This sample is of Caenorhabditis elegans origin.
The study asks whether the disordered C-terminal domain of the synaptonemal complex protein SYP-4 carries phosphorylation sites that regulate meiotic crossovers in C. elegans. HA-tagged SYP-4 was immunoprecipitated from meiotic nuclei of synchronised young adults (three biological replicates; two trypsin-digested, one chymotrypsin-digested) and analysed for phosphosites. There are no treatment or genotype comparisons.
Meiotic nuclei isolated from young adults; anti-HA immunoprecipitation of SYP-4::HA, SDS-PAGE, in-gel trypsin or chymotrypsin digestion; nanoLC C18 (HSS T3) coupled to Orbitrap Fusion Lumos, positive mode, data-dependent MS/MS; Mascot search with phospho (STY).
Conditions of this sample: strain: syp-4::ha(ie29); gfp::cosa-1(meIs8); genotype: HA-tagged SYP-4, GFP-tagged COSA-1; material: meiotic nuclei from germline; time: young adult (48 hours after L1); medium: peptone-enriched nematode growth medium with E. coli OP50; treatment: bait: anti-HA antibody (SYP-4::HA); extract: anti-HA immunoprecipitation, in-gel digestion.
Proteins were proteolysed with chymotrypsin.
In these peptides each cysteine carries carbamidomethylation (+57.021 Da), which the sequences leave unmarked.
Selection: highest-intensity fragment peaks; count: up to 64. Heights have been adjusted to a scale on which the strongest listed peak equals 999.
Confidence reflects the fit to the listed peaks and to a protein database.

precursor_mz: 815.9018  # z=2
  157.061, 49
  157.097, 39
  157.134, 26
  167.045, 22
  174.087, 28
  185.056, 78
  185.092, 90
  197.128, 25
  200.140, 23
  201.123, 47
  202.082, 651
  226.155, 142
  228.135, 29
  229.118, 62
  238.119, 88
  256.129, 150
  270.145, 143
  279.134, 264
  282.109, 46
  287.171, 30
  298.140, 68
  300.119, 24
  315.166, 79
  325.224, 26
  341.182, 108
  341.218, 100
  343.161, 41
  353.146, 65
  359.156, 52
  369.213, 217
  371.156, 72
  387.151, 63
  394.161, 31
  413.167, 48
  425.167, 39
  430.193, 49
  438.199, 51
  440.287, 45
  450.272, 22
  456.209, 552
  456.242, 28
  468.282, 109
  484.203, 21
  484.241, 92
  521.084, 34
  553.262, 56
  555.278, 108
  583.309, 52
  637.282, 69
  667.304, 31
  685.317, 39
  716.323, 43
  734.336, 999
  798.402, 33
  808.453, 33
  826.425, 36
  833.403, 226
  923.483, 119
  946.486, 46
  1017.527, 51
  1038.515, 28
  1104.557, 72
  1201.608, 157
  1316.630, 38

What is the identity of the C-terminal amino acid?
Residue: tyrosine (Y).

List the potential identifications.
- SNIDPSAIVPKDDPY	99%

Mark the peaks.
157.097 = internal PS-28, 174.087 = a2, 185.056 = b2-17, 185.092 = internal PS, 197.128 = internal VP, 200.140 = internal NI-28, 201.123 = internal ID-28, 202.082 = b2, 226.155 = internal PK, 228.135 = internal NI, 229.118 = internal ID, 238.119 = internal PSA-18, 256.129 = internal PSA, 279.134 = y2, 282.109 = internal DPS-18, 287.171 = a3, 298.140 = b3-17, 300.119 = internal DPS, 315.166 = b3, 325.224 = internal VPK, 341.182 = internal PKD, 343.161 = internal NID, 359.156 = internal KDD, 369.213 = internal PSAI, 371.156 = internal DPSA, 394.161 = y3, 413.167 = b4-17, 430.193 = b4, 456.209 = internal PKDD, 468.282 = internal PSAIV, 553.262 = internal PKDDP, 637.282 = y5, 667.304 = b7-18, 685.317 = b7, 716.323 = y6-18, 734.336 = y6, 798.402 = b8, 833.403 = y7, 946.486 = y8, 1017.527 = y9, 1104.557 = y10, 1201.608 = y11, 1316.630 = y12

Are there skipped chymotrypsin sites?
It has none.

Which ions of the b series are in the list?
b2, b3, b4, b7 and b8.